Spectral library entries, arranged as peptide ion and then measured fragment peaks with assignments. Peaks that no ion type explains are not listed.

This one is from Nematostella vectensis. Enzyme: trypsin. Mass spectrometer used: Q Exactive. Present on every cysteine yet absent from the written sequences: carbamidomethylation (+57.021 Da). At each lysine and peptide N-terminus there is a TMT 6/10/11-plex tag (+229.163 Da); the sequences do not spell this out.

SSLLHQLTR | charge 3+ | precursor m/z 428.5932
101.071 3 immonium Q
110.071 100 immonium H
112.087 3 immonium R-NH3
158.092 4 y1-NH3+
175.118 17 y1+
230.169 9 cleaved tag
250.152 2 y4-H2O++
259.139 5 y2-NH3+
266.124 5 internal-HQ
276.165 5 y2+
317.201 3 b1+
376.238 3 a2+
386.223 2 b2-H2O+
389.249 15 y3+
404.233 23 b2+
489.322 13 a3+
499.300 6 b3-H2O+
500.278 6 y4-NH3+
517.313 61 b3+
602.405 5 a4+
630.400 27 b4+
637.340 1 y5-NH3+
654.365 28 y5+
767.455 8 b5+
895.517 3 b6+
ID confidence: 0.99

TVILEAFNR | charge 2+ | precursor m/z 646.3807
102.055 7 immonium E
112.087 9 immonium R-NH3
120.080 36 immonium F
158.092 11 y1-NH3+
175.118 35 y1+
230.169 100 cleaved tag
272.134 12 y2-NH3+
289.160 4 y2+
303.221 6 a1+
331.216 22 b1+
402.290 5 a2+
430.284 19 b2+
507.265 23 y4+
515.373 3 a3+
543.367 27 b3+
636.306 4 y5+
656.450 22 b4+
749.389 8 y6+
785.494 26 b5+
856.529 23 b6+
862.473 13 y7+
961.540 14 y8+
1003.592 4 b7+
ID confidence: 0.99

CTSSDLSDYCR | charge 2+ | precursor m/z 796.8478
112.087 9 immonium R-NH3
133.043 13 immonium C(cam)
136.075 33 immonium Y
158.092 10 y1-NH3+
175.118 47 y1+
230.169 49 cleaved tag
318.122 27 y2-NH3+
324.100 6 internal-YC
335.148 7 y2+
362.205 20 a1+
390.200 30 b1+
463.252 6 a2+
481.185 10 y3-NH3+
491.247 9 b2+
498.211 100 y3+
550.284 2 a3+
578.279 9 b3+
596.212 3 y4-NH3+
613.238 5 y4+
637.316 3 a4+
665.311 7 b4+
700.270 6 y5+
762.327 2 b5-H2O+
780.337 72 b5+
813.353 55 y6+
893.421 13 b6+
928.383 4 y7+
980.451 8 b7+
1015.411 5 y8+
1077.469 5 b8-H2O+
1095.480 62 b8+
1102.444 10 y9+
1203.492 18 y10+
1230.545 2 a9+
1258.541 7 b9+
ID confidence: 0.99